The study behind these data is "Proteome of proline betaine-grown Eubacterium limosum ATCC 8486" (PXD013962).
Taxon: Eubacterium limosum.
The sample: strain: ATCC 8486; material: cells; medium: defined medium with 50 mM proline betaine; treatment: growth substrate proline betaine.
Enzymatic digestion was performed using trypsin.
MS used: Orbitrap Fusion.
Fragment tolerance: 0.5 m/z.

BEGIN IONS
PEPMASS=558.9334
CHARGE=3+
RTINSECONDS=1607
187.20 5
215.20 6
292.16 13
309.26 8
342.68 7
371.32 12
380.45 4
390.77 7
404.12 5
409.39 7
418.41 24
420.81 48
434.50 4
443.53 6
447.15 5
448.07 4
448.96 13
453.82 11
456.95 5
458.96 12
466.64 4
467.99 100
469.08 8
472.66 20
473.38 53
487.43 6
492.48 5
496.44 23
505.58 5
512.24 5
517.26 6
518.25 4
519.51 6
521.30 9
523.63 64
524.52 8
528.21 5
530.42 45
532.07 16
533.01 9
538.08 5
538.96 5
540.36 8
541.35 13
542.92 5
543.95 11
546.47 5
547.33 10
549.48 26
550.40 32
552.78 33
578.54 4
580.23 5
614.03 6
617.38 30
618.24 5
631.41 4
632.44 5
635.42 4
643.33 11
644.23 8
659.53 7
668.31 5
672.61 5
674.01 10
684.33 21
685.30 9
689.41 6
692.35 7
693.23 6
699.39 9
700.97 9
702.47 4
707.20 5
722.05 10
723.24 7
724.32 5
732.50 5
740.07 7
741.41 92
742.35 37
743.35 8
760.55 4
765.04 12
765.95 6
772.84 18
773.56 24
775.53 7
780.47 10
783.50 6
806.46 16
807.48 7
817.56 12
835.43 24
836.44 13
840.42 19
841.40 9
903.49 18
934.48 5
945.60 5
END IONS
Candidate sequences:
- YKPMDSLVGYDMQK (high, 99%)
Molecular formula: C74H115N17O23S2
Theoretical neutral mass: 1673.7793 Da
Error: -0.6 ppm
Explained intensity: 39%
Cleavages seen: 7 of 13
Order not shown by the fragments: Y1-K2, P3-L7, D11-M12
Assignments: b2 = 292.16 | b3-H2O or y6^2 = 371.32 | b7^2 = 418.41 | y7^2 = 420.81 | b8-H2O^2 = 458.96 | b8^2 = 467.99 | b9^2 = 496.44 | y4 = 521.30 | b5-H2O = 617.38 | y5 = 684.33 | y5 13C = 685.30 | b12^2 = 700.97 | y6 = 741.41 | y6 13C = 742.35 | b13^2 = 765.04 | b7 = 835.43 | b7 13C = 836.44 | y7 = 840.42 | y7 13C = 841.40 | b8 = 934.48